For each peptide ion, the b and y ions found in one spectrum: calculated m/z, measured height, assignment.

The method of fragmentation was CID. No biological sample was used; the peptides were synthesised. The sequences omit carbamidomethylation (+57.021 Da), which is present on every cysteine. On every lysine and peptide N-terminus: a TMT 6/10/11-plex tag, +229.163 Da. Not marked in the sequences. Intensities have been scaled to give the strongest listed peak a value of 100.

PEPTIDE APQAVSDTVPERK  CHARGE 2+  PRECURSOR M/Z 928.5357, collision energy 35
301.207 = 15 [b1]
376.276 = 11 [y1]
398.260 = 1 [b2]
479.798 = 5 [y6^2]
526.319 = 6 [b3]
532.377 = 14 [y2]
580.827 = 2 [y8^2]
597.356 = 14 [b4]
661.419 = 1 [y3]
665.880 = 2 [y10^2]
696.424 = 16 [b5]
740.901 = 17 [b12^2]
758.472 = 29 [y4]
778.436 = 100 [y12^2]
783.456 = 4 [b6]
857.541 = 7 [y5]
898.483 = 84 [b7]
958.588 = 75 [y6]
999.531 = 6 [b8]
1073.615 = 6 [y7]
1098.599 = 13 [b9]
1160.647 = 18 [y8]
1259.716 = 9 [y9]
1324.695 = 8 [b11]
1330.753 = 8 [y10]
1480.796 = 4 [b12]
1555.864 = 36 [y12]

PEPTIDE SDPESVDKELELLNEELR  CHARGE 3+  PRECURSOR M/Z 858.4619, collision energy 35
288.203 = 9 [y2]
317.202 = 3 [b1]
417.246 = 3 [y3]
432.229 = 63 [b2]
529.282 = 1 [b3]
546.288 = 2 [y4]
658.325 = 9 [b4]
658.859 = 3 [b8^2]
660.331 = 6 [y5]
723.380 = 14 [b9^2]
745.357 = 2 [b5]
773.415 = 7 [y6]
779.922 = 10 [b10^2]
807.967 = 100 [y11^2]
844.425 = 17 [b6]
865.480 = 2 [y12^2]
886.499 = 14 [y7]
900.985 = 10 [b12^2]
915.015 = 1 [y13^2]
957.527 = 12 [b13^2]
958.531 = 17 [y14^2]
959.452 = 37 [b7]
1014.549 = 8 [b14^2]
1015.542 = 6 [y8]
1071.578 = 83 [y16^2]
1079.070 = 11 [b15^2]
1128.626 = 12 [y9]
1143.591 = 18 [b16^2]
1200.133 = 7 [b17^2]
1257.668 = 3 [y10]
1558.836 = 2 [b10]
1614.926 = 1 [y11]

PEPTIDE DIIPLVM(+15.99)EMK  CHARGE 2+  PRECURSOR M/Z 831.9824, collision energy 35
345.197 = 31 [b1]
458.281 = 54 [b2]
507.316 = 15 [y2]
571.365 = 100 [b3]
781.502 = 8 [b5]
783.394 = 8 [y4]
880.570 = 15 [b6]
1092.599 = 92 [y7]
1205.683 = 8 [y8]

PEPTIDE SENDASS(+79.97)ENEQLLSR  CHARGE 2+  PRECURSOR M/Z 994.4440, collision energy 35
317.202 = 3 [b1]
375.235 = 4 [y3]
446.245 = 8 [b2]
488.319 = 6 [y4]
560.288 = 12 [b3]
578.256 = 6 [y9^2]
616.378 = 21 [y5]
621.772 = 2 [y10^2]
657.290 = 7 [y11^2]
675.315 = 100 [b4]
714.804 = 1 [y12^2]
745.420 = 13 [y6]
746.352 = 23 [b5]
771.825 = 1 [y13^2]
833.384 = 11 [b6]
836.346 = 4 [y14^2]
859.463 = 20 [y7]
988.506 = 1 [y8]
1000.382 = 1 [b7]
1129.425 = 3 [b8]
1155.504 = 5 [y9]
1242.536 = 7 [y10]
1243.468 = 5 [b9]
1313.573 = 35 [y11]
1372.510 = 8 [b10]
1428.600 = 4 [y12]
1500.569 = 4 [b11]
1542.643 = 4 [y13]
1613.653 = 5 [b12]
1726.737 = 6 [b13]
1813.769 = 1 [b14]

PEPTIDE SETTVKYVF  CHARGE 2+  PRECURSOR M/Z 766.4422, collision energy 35
317.202 = 3 [b1]
446.245 = 9 [b2]
547.292 = 4 [b3]
552.837 = 36 [b6^2]
634.369 = 76 [b7^2]
648.340 = 8 [b4]
683.903 = 100 [b8^2]
747.409 = 7 [b5]
785.476 = 9 [y4]
884.544 = 4 [y5]
985.592 = 5 [y6]
1086.640 = 11 [y7]
1215.682 = 4 [y8]

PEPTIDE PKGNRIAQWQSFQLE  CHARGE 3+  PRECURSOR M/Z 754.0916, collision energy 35
261.145 = 4 [y2]
371.255 = 2 [b3^2]
389.203 = 2 [y3]
506.327 = 4 [b5^2]
562.869 = 2 [b6^2]
598.387 = 7 [b7^2]
623.304 = 2 [y5]
662.417 = 27 [b8^2]
684.481 = 2 [b2]
703.365 = 2 [y11^2]
741.502 = 4 [b3]
819.486 = 36 [b10^2]
863.002 = 24 [b11^2]
936.536 = 40 [b12^2]
937.441 = 18 [y7]
1000.565 = 100 [b13^2]
1057.107 = 13 [b14^2]

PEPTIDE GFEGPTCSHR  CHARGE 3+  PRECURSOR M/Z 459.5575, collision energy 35
156.593 = 2 [y2^2]
175.119 = 17 [y1]
200.109 = 1 [y3^2]
280.124 = 9 [y4^2]
287.192 = 4 [b1]
312.178 = 13 [y2]
330.648 = 5 [y5^2]
379.174 = 39 [y6^2]
399.210 = 56 [y3]
407.685 = 85 [y7^2]
434.260 = 28 [b2]
472.206 = 5 [y8^2]
545.740 = 8 [y9^2]
559.241 = 64 [y4]
563.303 = 78 [b3]
601.777 = 24 [b9^2]
620.324 = 100 [b4]
660.288 = 32 [y5]
717.377 = 2 [b5]
757.341 = 8 [y6]
814.362 = 3 [y7]
818.425 = 6 [b6]
978.455 = 1 [b7]
1065.487 = 2 [b8]

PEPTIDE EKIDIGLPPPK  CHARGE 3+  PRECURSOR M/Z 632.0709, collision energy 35
237.168 = 4 [y2^2]
285.694 = 18 [y3^2]
334.221 = 50 [y4^2]
359.213 = 3 [b1]
376.276 = 14 [y1]
415.281 = 2 [b3^2]
472.794 = 66 [b4^2]
473.328 = 71 [y2]
529.337 = 12 [b5^2]
557.847 = 39 [b6^2]
570.381 = 27 [y3]
614.389 = 100 [b7^2]
662.916 = 22 [b8^2]
667.434 = 86 [y4]
768.500 = 2 [y10^2]
780.518 = 2 [y5]
837.540 = 4 [y6]
944.582 = 2 [b4]
950.624 = 14 [y7]
1057.666 = 1 [b5]
1114.687 = 4 [b6]
1227.771 = 26 [b7]

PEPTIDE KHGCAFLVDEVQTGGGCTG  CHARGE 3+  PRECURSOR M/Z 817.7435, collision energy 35
337.118 = 2 [y3]
362.747 = 3 [b2^2]
394.139 = 1 [y4]
451.161 = 2 [y5]
471.273 = 2 [b4^2]
506.792 = 3 [b5^2]
508.182 = 8 [y6]
580.326 = 11 [b6^2]
587.428 = 5 [b1]
609.230 = 19 [y7]
636.868 = 14 [b7^2]
686.402 = 26 [b8^2]
724.487 = 5 [b2]
737.288 = 14 [y8]
743.916 = 41 [b9^2]
781.508 = 40 [b3]
836.357 = 3 [y9]
857.971 = 79 [b11^2]
922.000 = 100 [b12^2]
932.901 = 2 [y18^2]
941.539 = 15 [b4]
965.399 = 3 [y10]
972.524 = 36 [b13^2]
1001.035 = 13 [b14^2]
1012.576 = 2 [b5]
1029.546 = 29 [b15^2]
1058.057 = 46 [b16^2]
1080.426 = 4 [y11]
1138.072 = 6 [b17^2]
1159.645 = 1 [b6]
1179.495 = 2 [y12]
1292.579 = 2 [y13]

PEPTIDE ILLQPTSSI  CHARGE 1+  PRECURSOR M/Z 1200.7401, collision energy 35
343.254 = 3 [b1]
456.338 = 21 [b2]
504.266 = 6 [y5]
569.422 = 28 [b3]
632.325 = 2 [y6]
697.481 = 100 [b4]
794.534 = 2 [b5]
858.493 = 3 [y8]
895.581 = 9 [b6]
982.613 = 14 [b7]
1069.646 = 17 [b8]

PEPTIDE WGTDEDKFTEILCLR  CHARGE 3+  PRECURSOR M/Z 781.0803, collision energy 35
416.250 = 6 [b1]
448.234 = 3 [y3]
452.750 = 3 [y7^2]
473.271 = 4 [b2]
526.284 = 1 [y8^2]
561.318 = 6 [y4]
574.319 = 5 [b3]
645.840 = 15 [b7^2]
674.402 = 18 [y5]
689.346 = 39 [b4]
704.913 = 100 [y9^2]
719.374 = 15 [b8^2]
762.426 = 36 [y10^2]
769.898 = 8 [b9^2]
803.444 = 12 [y6]
818.388 = 11 [b5]
826.948 = 56 [y11^2]
834.419 = 27 [b10^2]
884.461 = 8 [y12^2]
890.962 = 27 [b11^2]
904.492 = 10 [y7]
933.415 = 57 [b6]
934.985 = 9 [y13^2]
947.504 = 20 [b12^2]
963.496 = 24 [y14^2]
1027.519 = 9 [b13^2]
1051.560 = 9 [y8]
1084.061 = 26 [b14^2]
1408.818 = 2 [y9]

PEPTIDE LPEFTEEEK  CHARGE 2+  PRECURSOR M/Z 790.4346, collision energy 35
343.254 = 26 [b1]
376.276 = 7 [y1]
505.318 = 8 [y2]
569.350 = 8 [b3]
619.311 = 5 [y8^2]
634.361 = 10 [y3]
716.418 = 4 [b4]
763.404 = 6 [y4]
817.466 = 2 [b5]
864.451 = 9 [y5]
946.508 = 6 [b6]
1011.520 = 16 [y6]
1075.551 = 6 [b7]
1140.562 = 2 [y7]
1204.594 = 7 [b8]
1237.615 = 100 [y8]